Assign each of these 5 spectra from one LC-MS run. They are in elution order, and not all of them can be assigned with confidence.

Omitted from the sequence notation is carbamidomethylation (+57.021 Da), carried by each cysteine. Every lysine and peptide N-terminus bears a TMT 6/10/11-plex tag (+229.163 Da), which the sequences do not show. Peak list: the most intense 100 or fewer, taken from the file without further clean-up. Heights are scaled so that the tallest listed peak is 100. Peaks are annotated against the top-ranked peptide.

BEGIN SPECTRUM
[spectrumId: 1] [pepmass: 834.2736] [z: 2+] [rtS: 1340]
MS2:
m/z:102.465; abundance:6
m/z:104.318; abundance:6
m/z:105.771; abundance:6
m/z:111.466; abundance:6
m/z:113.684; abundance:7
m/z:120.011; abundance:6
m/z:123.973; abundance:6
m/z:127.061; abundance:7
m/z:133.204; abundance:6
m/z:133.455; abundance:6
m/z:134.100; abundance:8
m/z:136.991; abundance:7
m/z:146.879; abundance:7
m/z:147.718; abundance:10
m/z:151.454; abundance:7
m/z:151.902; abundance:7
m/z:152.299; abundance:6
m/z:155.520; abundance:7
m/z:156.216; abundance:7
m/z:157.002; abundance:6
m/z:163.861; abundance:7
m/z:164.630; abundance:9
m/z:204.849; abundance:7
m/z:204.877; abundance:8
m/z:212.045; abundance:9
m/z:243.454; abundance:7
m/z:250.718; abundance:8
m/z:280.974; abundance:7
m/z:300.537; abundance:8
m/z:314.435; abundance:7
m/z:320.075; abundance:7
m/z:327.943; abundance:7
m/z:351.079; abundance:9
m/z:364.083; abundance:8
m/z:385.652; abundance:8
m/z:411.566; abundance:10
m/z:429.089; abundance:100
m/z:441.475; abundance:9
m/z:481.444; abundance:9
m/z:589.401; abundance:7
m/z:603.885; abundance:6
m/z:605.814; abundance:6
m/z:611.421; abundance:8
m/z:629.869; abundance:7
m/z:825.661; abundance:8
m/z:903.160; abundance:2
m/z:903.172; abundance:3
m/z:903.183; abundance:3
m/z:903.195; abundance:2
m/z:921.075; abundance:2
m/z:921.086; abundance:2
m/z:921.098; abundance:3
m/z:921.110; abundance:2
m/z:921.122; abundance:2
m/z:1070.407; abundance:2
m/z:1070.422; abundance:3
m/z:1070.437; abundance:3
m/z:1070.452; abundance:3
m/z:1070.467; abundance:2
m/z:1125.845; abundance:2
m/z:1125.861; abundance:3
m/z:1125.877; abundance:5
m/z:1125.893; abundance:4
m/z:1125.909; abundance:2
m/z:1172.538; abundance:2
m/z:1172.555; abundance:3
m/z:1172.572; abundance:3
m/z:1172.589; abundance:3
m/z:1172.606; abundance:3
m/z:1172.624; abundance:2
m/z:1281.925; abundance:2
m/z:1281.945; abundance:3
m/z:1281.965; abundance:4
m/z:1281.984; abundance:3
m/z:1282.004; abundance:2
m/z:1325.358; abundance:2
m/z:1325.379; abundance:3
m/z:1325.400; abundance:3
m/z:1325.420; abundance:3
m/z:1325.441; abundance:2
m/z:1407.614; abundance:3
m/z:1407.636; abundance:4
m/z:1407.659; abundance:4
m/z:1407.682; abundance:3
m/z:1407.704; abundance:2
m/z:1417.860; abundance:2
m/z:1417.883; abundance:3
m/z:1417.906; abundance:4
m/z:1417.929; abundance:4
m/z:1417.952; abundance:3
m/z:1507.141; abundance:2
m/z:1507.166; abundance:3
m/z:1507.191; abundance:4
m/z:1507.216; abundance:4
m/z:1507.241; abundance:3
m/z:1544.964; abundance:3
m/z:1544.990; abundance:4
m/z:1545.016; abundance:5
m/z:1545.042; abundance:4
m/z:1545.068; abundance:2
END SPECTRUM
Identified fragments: none made
Sequence: no reliable match

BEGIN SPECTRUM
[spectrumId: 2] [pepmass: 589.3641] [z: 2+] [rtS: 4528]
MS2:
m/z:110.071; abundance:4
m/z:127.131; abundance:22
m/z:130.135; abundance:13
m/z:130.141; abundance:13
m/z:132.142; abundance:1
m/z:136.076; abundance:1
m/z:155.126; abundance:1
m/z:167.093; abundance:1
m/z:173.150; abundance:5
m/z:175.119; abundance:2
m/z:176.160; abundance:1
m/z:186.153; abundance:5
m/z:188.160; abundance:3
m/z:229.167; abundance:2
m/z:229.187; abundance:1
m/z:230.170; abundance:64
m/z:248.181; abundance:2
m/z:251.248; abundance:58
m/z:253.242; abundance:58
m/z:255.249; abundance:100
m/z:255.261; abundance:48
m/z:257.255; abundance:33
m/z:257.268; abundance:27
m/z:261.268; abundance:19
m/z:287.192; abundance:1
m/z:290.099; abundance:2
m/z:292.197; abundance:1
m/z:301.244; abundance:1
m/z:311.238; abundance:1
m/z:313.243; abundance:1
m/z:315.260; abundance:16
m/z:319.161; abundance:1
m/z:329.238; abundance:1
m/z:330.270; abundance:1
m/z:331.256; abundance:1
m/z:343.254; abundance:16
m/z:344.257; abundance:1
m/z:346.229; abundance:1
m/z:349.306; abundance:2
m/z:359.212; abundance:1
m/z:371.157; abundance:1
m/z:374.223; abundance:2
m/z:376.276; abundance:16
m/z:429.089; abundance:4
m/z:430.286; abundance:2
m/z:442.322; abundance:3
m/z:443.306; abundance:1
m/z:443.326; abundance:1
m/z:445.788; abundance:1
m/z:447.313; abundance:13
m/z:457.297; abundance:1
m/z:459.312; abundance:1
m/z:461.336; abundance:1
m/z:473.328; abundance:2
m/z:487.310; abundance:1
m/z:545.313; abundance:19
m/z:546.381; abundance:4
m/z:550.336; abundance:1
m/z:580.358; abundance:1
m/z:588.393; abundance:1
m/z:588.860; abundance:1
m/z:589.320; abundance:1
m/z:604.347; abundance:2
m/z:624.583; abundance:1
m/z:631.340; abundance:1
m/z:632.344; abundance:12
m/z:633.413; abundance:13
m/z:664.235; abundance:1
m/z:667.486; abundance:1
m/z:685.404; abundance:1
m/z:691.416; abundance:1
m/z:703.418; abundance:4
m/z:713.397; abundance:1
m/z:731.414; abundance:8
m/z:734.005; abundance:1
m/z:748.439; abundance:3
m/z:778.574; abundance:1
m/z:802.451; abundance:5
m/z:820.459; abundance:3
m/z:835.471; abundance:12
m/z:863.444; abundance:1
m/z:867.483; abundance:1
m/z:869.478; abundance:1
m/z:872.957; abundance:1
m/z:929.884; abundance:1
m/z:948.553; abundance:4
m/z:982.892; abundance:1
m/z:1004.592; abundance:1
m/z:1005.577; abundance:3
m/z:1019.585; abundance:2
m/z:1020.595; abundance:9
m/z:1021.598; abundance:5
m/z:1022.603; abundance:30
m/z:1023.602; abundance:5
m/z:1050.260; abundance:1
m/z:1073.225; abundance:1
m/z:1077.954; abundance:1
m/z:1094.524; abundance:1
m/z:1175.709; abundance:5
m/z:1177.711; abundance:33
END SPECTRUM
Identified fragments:
* 230.170 = cleaved tag
* 1177.711 = precursor
* 127.131 = reporter
* 545.313 = b3
* 315.260 = a1
* 376.276 = y1
* 343.254 = b1
* 130.135 = reporter
* 633.413 = y4
* 130.141 = reporter
* 447.313 = y2
* 632.344 = b4
* 835.471 = y6
* 731.414 = b5
* 802.451 = b6
* 546.381 = y3
* 703.418 = a5
* 748.439 = y5
* 290.099 = int SDS
* 430.286 = b2
* 604.347 = a4
* 713.397 = b5-H2O
* 344.257 = b1 iso1
* 580.358 = precursor-H2O++
Sequence: ISDSVAK - strong, 95%
Monoisotopic mass: 1176.7120 Da
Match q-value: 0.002
Residues whose order the peaks leave open: none

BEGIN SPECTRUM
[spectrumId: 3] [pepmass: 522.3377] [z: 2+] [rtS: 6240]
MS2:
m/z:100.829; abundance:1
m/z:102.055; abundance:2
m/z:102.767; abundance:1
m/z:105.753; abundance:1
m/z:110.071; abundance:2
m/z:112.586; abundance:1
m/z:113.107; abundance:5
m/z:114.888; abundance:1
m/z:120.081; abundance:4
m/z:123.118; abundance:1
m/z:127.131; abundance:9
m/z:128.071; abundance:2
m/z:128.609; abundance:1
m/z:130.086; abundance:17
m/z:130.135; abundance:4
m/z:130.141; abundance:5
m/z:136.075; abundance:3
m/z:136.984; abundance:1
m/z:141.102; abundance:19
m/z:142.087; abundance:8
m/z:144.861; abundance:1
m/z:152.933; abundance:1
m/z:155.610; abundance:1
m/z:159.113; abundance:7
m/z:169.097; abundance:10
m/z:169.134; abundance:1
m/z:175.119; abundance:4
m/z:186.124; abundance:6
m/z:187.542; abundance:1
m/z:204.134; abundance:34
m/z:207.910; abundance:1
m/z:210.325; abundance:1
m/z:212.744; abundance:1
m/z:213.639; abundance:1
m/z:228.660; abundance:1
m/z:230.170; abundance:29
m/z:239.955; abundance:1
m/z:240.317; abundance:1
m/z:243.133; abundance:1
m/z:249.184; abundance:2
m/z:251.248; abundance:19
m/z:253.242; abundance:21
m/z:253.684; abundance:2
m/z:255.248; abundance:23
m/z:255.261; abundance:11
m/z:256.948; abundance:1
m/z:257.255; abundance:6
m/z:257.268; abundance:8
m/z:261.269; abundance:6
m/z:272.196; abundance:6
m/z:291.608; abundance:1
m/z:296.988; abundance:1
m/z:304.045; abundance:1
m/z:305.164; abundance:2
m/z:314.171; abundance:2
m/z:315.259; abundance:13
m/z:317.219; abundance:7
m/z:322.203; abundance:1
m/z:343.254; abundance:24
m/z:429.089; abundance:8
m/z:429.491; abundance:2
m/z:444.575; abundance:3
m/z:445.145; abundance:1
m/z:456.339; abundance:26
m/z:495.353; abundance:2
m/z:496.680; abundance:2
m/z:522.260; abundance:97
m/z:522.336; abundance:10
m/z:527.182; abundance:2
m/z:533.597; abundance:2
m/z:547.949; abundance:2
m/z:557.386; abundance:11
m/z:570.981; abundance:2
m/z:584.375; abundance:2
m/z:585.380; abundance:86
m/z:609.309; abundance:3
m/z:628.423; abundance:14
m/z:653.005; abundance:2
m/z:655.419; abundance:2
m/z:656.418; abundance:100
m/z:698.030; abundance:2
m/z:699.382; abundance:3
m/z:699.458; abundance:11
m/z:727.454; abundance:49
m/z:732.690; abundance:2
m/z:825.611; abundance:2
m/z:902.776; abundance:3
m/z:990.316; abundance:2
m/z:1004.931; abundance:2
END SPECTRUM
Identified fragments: none made
Sequence: no confident match

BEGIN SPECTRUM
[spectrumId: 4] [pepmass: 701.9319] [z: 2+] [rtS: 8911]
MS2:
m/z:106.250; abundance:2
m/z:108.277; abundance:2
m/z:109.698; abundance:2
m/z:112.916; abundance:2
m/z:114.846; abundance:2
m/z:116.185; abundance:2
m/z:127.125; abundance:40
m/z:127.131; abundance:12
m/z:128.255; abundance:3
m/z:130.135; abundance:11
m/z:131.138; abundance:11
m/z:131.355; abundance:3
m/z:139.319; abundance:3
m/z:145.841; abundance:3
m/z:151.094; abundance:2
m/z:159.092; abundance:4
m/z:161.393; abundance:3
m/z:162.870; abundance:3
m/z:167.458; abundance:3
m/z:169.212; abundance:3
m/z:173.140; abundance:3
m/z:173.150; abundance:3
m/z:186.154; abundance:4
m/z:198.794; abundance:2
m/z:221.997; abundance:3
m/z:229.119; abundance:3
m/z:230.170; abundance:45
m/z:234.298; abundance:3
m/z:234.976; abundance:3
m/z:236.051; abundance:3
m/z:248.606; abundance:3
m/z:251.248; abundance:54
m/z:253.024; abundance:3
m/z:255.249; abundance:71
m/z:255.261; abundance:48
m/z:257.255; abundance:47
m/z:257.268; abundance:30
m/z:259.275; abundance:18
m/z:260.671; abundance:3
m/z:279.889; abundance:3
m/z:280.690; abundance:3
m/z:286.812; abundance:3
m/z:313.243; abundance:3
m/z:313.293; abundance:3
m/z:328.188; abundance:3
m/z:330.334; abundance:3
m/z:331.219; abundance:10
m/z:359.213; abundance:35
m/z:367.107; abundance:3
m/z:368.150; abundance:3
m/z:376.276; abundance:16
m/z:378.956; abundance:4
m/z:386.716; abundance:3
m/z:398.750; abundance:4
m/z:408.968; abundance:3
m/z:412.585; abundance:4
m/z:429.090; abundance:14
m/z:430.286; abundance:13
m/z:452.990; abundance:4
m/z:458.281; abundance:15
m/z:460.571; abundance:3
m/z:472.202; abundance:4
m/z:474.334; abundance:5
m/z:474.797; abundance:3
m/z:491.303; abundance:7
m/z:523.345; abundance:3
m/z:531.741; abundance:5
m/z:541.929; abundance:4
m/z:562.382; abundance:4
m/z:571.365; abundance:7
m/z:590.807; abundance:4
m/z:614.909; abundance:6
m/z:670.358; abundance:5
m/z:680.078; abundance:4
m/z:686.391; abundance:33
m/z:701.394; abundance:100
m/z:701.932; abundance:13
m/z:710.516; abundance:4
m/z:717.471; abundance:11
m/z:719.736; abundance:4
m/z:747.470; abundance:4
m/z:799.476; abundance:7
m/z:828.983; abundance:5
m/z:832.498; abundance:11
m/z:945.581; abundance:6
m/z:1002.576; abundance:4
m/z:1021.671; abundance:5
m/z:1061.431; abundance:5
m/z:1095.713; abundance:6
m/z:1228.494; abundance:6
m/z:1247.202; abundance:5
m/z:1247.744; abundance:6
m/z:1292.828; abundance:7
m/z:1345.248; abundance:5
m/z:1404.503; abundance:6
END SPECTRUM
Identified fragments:
* 230.170 = cleaved tag
* 127.125 = reporter
* 359.213 = b1
* 686.391 = b4
* 376.276 = y1
* 458.281 = b2
* 430.286 = a2
* 701.932 = precursor++
* 127.131 = reporter
* 717.471 = y4
* 131.138 = reporter
* 832.498 = y5
* 130.135 = reporter
* 331.219 = a1
* 571.365 = b3
* 799.476 = b5
* 491.303 = y2
* 945.581 = y6
* 328.188 = int VLD
Sequence: EVLDLLDK - strong, 90%
Monoisotopic mass: 1401.8485 Da
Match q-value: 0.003
Taxon: Cyprinodon variegatus
Residues whose order the peaks leave open: none

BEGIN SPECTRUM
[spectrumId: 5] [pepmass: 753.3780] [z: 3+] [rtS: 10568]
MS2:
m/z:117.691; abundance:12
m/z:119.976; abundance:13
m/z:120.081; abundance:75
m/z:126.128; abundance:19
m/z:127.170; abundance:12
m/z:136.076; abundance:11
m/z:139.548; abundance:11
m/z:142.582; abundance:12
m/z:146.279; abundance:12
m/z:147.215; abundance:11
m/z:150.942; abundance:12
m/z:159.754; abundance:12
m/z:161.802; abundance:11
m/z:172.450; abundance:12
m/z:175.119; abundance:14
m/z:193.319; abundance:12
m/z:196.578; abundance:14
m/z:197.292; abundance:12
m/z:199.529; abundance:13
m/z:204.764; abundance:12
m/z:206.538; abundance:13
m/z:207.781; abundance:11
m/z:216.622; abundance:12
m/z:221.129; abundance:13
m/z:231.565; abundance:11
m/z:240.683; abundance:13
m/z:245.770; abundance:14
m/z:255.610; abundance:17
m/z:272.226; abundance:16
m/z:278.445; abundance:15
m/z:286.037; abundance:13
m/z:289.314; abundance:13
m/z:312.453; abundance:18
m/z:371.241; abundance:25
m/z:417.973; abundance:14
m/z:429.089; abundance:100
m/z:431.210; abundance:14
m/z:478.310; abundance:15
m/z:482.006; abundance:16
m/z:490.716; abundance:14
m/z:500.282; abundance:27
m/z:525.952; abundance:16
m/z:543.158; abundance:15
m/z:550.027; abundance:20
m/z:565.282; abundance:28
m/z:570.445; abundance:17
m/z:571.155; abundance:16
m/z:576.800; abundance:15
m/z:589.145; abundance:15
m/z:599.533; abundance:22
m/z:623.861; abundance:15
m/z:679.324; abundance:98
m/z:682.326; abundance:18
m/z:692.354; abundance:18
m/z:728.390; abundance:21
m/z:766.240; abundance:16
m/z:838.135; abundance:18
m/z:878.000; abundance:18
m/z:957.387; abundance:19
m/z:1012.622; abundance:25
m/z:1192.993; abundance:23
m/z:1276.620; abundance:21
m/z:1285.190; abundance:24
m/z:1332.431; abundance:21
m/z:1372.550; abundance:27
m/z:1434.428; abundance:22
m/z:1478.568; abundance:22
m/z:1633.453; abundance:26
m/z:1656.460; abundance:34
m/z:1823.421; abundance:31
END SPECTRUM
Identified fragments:
* 679.324 = b4
* 120.081 = imm(F)
* 565.282 = b3
* 500.282 = y4
* 371.241 = y3
* 728.390 = y6
* 126.128 = reporter
* 175.119 = y1
* 136.076 = imm(Y)
Sequence: DYGNLTFEDFVLDEPVR - moderate, 80%

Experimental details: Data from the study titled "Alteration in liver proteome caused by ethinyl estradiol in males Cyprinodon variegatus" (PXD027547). Material from Cyprinodon variegatus was analysed. Recorded for this sample: run type: fraction series; material: liver; sex: male; TMT mix: 5 ethinyl estradiol 100 ng/L pools and 5 solvent control (DMSO) pools; time: 7 days exposure. Proteins were cut into peptides with trypsin. Acquisition instrument: LTQ Orbitrap Elite.